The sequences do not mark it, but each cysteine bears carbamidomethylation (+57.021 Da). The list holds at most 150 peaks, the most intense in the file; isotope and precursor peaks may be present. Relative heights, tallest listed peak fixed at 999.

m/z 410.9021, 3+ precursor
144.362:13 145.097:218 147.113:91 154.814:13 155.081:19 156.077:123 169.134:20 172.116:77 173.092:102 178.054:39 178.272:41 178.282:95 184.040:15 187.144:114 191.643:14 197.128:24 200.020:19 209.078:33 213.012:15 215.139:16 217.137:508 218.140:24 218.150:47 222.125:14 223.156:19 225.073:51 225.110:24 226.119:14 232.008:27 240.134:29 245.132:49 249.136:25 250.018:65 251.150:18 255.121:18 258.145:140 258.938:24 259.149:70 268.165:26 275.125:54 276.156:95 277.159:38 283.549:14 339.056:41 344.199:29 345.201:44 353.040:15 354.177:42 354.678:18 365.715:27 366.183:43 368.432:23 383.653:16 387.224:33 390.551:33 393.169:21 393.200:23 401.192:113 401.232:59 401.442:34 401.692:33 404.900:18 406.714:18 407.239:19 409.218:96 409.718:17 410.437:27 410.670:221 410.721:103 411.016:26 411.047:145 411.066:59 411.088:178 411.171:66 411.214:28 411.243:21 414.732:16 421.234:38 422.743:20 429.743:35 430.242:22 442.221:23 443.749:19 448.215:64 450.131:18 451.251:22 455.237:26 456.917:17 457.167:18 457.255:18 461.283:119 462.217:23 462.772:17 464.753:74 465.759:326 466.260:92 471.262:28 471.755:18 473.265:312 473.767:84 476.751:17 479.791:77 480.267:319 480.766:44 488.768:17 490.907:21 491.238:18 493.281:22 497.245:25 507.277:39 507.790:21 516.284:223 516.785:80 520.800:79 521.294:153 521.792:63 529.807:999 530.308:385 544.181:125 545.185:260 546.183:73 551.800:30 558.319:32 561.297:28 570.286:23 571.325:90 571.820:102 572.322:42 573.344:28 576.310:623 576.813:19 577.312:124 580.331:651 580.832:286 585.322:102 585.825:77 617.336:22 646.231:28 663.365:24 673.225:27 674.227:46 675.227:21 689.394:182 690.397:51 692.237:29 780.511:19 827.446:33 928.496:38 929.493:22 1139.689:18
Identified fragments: 145.097: a2 | 147.113: y1 | 155.081: b2-18 | 173.092: b2 | 218.150: y2 | 268.165: b3-18 | 387.224: b4 | 404.900: parent-18^3 | 422.743: y7^2 | 464.753: y8-17^2 | 473.265: y8^2 | 473.767: y8^2 iso1 | 507.277: b9^2 | 520.800: y9-18^2 | 521.294: y9-17^2 | 521.792: y9-17^2 iso1 | 529.807: y9^2 | 530.308: y9^2 iso1 | 571.325: y10-18^2 | 571.820: y10-17^2 | 572.322: y10-17^2 iso1 | 580.331: y10^2 | 580.832: y10^2 iso1 | 617.336: y5 | 827.446: y7-17 | 928.496: y8-17 | 929.493: y8-17 iso1
Possible peptides:
* ATLTARNREAK | 99%
Modifications: none
Formula: C50H91N19O17
Calculated mass: 1229.6840 Da
Error: +0.4 ppm
Cleavages seen: 7 of 10
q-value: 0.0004
Stretches of unproven order: A5-R6, N7-E9

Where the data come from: The study's record names Homo sapiens and Mus musculus. The sample: genotype: JMJD5 wild type. The proteins had been digested by trypsin. Mass spectrometer: Orbitrap Fusion Lumos. Fragmentation method: HCD.